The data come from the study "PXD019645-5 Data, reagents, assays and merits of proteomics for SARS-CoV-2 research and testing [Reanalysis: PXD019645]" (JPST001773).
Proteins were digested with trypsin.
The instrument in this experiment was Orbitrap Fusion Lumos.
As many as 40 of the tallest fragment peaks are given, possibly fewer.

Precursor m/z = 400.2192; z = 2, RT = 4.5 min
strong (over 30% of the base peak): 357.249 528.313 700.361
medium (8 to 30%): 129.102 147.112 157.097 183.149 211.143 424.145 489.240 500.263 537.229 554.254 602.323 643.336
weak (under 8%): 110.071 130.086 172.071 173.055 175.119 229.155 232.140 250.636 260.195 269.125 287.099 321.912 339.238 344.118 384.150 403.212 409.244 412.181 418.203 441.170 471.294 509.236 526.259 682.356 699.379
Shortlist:
1. VGDGNPLK, probability 99%
Modifications: none
Precursor mass error: +0.3 ppm
Matched intensity: 73%
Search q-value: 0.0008
Explained peaks: a2 (129.102), y1-NH3 (130.086), y1 (147.112), b2 (157.097), internal-GN (172.071), internal-GD (173.055), internal-PL-CO (183.149), internal-PL (211.143), y2 (260.195), internal-GNP (269.125), internal-DGN (287.099), y3-H2O (339.238), internal-GDGN (344.118), y3 (357.249), internal-DGNP (384.150), y4 (471.294), y5 (528.313), y6 (643.336), y7-H2O (682.356), y7 (700.361)
Probably mixed in: VPLAGEGR [z=2] - y1 (175.119), y2 (232.140), y4 (418.203), y5 (489.240), y6 (602.323), y7 (699.379)